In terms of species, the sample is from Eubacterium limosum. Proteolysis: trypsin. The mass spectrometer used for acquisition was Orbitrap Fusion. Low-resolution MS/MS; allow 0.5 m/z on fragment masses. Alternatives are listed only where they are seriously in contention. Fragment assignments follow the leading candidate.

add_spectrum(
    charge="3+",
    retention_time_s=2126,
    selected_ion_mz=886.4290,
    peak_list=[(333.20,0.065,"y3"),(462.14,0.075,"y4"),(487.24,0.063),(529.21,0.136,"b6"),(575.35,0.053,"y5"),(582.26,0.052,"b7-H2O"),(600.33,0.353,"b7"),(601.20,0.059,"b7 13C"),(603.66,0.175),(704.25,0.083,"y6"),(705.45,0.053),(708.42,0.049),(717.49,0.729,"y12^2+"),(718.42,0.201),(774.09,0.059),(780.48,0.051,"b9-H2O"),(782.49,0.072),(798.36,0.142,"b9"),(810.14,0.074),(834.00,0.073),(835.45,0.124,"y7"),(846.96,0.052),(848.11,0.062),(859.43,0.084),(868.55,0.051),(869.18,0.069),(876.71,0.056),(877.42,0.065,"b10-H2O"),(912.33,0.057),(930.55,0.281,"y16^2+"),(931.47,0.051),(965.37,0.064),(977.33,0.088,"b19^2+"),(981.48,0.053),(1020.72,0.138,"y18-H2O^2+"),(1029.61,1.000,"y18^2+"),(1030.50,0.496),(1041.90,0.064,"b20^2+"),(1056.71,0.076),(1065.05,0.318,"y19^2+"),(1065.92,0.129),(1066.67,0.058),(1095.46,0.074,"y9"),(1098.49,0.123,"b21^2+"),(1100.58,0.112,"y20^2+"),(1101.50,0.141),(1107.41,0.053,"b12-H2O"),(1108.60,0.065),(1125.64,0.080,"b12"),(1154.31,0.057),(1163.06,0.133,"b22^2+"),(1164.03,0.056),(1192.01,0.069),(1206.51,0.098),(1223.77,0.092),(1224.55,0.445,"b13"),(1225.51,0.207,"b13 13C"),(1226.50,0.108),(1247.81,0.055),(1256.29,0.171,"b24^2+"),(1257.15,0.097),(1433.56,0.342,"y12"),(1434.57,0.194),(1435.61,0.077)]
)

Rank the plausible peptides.
- IDASAAAPTPETVPLQMEMEIEGEK, 0.99

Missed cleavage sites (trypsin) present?
None.

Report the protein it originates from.
Vitamin B12-dependent ribonucleotide reductase (B2M23_17070, A0AAC9QWY7), residues 922 to 946; number of other genes with the same peptide: 1.

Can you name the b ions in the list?
b6, b7, b9, b12, b13, b19, b20, b21, b22 and b24.